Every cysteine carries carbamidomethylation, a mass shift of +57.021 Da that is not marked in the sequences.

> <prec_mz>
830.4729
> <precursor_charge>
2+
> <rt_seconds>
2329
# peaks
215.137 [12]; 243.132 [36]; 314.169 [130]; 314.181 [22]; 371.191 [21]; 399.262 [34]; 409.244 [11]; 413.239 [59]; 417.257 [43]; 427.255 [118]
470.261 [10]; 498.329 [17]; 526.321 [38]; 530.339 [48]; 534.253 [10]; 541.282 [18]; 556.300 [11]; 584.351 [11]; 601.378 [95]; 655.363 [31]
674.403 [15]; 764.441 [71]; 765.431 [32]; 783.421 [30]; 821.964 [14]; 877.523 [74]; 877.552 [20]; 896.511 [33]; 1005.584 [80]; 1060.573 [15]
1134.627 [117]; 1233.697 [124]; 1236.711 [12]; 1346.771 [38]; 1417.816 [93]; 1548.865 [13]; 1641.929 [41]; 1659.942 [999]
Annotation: 417.257 = y_3, 530.339 = y_4, 601.378 = y_5, 764.441 = y_6, 877.523 = y_7, 1005.584 = y_8, 1134.627 = y_9, 1233.697 = y_10, 1346.771 = y_11, 1417.816 = y_12, 243.132 = b_2, 314.169 = b_3, 427.255 = b_4, 526.321 = b_5, 655.363 = b_6, 783.421 = b_7, 896.511 = b_8, 584.351 = y_5-NH3, 409.244 = b_4-H2O, 215.137 = a_2, 399.262 = a_4, 498.329 = a_5, 821.964 = prec-NH3^2, 1659.942 = prec, 371.191 = internal EQL, 413.239 = internal EALV, 470.261 = internal LVEQ, 534.253 = internal EQLY
Proposed peptide: IEALVEQLYAINKR
Posterior probability: 99%
Other contenders: none
Error: -2.6 ppm | Explained intensity: 92% | Backbone bonds with an ion: 10 of 13 | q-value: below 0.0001 | Source protein: RNA polymerase sigma factor RpoD (rpoD, P52324) | Measured neutral mass: 1658.931 Da | Order not fixed by the main ion series: I1-E2, N12-R14

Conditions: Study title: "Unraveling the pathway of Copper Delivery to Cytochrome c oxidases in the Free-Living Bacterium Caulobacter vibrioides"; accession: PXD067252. Sample organism: Caulobacter vibrioides NA1000. Sample conditions: strain: NA1000; material: whole cells. For digestion, trypsin was used. Recorded on timsTOF Pro.